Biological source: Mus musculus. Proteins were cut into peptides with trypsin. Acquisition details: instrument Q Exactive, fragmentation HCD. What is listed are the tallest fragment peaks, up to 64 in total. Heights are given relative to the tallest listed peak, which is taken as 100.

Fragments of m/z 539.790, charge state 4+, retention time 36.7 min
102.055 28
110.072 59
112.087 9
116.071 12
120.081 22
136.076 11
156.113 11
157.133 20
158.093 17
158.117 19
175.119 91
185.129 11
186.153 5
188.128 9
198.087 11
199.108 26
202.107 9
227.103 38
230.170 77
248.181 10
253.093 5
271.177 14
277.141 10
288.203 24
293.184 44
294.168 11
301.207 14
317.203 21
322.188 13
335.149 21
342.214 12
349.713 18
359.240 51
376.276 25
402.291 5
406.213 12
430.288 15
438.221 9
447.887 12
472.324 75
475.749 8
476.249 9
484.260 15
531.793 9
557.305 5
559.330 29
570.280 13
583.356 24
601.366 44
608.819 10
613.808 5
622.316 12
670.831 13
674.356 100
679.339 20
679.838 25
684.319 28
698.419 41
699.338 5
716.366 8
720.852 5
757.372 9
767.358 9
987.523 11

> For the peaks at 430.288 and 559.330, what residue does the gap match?
For a gap of 129.042, the match is glutamate (E), with residue mass 129.043.

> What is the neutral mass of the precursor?
The m/z less the proton mass (1.00728), all multiplied by 4, is 2155.131 Da.

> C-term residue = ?
The residue is arginine (R).

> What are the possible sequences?
[+229.1629]-SLEDHRFENTPEIAIR (0.99)

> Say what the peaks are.
674.356 b4, 175.119 y1, 230.170 cleaved tag, 472.324 y4, 110.072 imm(H), 359.240 y3, 601.366 y5, 698.419 y6, 227.103 internal PE, 559.330 b3, 102.055 imm(E), 199.108 internal TP, 679.838 b9++ iso1, 288.203 y2, 583.356 y5-H2O, 120.081 imm(F), 317.203 b1, 157.133 internal IA-CO, 679.339 b9++, 349.713 y6++, 158.093 y1-NH3, 430.288 b2, 484.260 b6++, 271.177 y2-NH3, 570.280 internal HRFE, 670.831 b9-NH3++, 622.316 b8++, 342.214 y3-NH3, 406.213 b5++, 185.129 internal IA, 294.168 internal HR, 112.087 imm(R-NH3), 476.249 b6-NH3++ iso1, 475.749 b6-NH3++, 253.093 internal DH, 402.291 a2, 720.852 b10-H2O++, 613.808 b8-NH3++

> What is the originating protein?
Plexin-D1 (Plxnd1, Q3UH93), residues 228 to 243.

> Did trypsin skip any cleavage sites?
missed=1; after R6.